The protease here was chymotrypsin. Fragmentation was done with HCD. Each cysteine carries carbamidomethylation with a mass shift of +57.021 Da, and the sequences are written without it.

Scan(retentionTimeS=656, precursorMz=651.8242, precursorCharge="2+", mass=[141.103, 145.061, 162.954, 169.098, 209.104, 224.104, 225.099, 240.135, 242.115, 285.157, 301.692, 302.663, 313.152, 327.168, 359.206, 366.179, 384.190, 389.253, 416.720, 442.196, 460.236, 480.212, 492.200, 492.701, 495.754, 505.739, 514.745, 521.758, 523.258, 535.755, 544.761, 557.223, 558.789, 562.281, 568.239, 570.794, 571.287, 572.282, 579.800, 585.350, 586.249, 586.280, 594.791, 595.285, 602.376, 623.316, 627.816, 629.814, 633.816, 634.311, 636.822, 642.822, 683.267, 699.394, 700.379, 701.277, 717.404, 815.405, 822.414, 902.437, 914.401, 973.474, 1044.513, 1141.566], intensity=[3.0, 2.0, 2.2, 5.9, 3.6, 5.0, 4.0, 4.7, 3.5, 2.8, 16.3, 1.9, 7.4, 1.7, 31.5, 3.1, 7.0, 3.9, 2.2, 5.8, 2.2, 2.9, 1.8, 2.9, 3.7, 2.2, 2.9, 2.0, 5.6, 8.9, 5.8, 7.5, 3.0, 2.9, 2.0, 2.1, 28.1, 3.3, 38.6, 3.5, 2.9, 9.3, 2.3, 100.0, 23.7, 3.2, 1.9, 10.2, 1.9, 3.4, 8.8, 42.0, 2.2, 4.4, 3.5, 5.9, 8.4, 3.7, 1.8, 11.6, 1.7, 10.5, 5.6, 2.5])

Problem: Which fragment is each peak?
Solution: 389.253 (y3); 602.376 (y5); 717.404 (y6); 359.206 (y6^2); 416.720 (y7^2); 460.236 (y8^2); 495.754 (y9^2); 579.800 (y11^2); 623.316 (y12^2); 145.061 (b2); 242.115 (b3); 313.152 (b4); 384.190 (b5); 586.249 (b7); 701.277 (b8); 914.401 (b10); 535.755 (b11^2); 586.280 (b12^2); 585.350 (y5-17); 699.394 (y6-18); 700.379 (y6-17); 815.405 (y7-17); 902.437 (y8-17); 973.474 (y9-17); 1044.513 (y10-17); 1141.566 (y11-17); 570.794 (y11-18^2); 571.287 (y11-17^2); 224.104 (b3-18); 366.179 (b5-18); 568.239 (b7-18); 683.267 (b8-18); 285.157 (a4); 642.822 (precursor-18^2); 141.103 (int. PA-28); 169.098 (int. PA); 240.135 (int. PAA); 327.168 (int. SPAA); 442.196 (int. PAASD); 557.223 (int. PAASDD)

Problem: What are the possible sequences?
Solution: GSPAASDDGRRTL
Confidence: secure, 99%

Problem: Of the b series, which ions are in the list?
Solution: b2, b3, b4, b5, b7, b8, b10, b11 and b12.

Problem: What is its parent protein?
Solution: Inter-alpha-trypsin inhibitor heavy chain H4 (ITIH4, Q14624), residues 885 to 897.

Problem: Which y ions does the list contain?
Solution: y3, y5, y6, y7, y8, y9, y11 and y12.